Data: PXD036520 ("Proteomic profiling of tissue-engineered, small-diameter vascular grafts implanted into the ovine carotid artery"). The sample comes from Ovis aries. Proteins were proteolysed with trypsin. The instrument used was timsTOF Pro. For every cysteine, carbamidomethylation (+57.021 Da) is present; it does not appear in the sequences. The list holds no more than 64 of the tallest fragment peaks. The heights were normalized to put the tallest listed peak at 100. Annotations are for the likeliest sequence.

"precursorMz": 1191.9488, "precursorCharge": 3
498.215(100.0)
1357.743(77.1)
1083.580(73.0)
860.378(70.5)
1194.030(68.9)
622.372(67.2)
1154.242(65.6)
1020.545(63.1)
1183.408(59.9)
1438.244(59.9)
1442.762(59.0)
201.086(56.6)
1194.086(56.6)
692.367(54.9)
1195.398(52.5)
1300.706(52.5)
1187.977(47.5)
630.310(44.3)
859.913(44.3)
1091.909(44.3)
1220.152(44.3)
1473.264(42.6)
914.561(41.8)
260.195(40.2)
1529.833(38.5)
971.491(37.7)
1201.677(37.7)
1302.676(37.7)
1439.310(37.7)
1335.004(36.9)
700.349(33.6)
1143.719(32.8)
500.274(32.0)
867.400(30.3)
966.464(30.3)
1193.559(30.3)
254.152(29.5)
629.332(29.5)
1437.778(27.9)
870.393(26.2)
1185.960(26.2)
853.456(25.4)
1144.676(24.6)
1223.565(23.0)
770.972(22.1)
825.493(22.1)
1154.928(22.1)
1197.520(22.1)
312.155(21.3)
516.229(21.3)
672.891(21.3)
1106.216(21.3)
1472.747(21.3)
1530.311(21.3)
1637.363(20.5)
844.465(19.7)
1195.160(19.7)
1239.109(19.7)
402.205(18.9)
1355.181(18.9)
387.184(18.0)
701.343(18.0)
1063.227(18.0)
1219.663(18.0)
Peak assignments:
mz,ion
260.195,y2
914.561,y8
1144.676,y10
622.372,y11^2
672.891,y12^2
844.465,y15^2
1083.580,y19^2
1300.706,y23^2
1472.747,y26^2
1637.363,y29^2
1091.909,y29^3
630.310,b6
701.343,b7
1185.960,prec-H2O^3
Interpretation: [+43.0058]-ASVSELACIYSALILHDDEVTVTEDKINALIK
Reliability: 30%
Precursor neutral mass: 3572.825 Da